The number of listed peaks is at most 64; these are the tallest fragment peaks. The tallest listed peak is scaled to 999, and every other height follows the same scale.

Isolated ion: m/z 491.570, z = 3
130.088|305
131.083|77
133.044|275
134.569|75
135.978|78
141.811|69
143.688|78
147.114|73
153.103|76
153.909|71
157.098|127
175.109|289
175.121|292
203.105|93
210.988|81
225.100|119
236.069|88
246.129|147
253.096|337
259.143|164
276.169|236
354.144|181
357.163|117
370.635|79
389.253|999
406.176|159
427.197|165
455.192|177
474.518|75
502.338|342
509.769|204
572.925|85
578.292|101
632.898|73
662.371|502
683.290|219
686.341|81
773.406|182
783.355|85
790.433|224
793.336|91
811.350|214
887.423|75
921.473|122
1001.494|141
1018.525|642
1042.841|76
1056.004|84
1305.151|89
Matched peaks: 175.121 y1, 276.169 y2, 389.253 y3, 502.338 y4, 662.371 y5, 790.433 y6, 921.473 y7, 1018.525 y8, 509.769 y8^2, 578.292 y9^2, 686.341 y11^2, 203.105 b2, 455.192 b4, 683.290 b6, 811.350 b7, 406.176 b7^2, 259.143 y2-NH3, 773.406 y6-NH3, 1001.494 y8-NH3, 793.336 b7-H2O, 175.109 a2, 427.197 a4, 783.355 a7, 225.100 DH-CO internal, 253.096 DH internal, 354.144 TDH internal, 357.163 PMQ internal, 133.044 Imm-C(cam)
Peptide call: TTDHPMQC[+57.0215]ILTR (almost certain)
Intensity explained: 77%
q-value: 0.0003

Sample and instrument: Proteins were digested with trypsin. The instrument was Orbitrap Exploris 480, and the fragmentation method was HCD.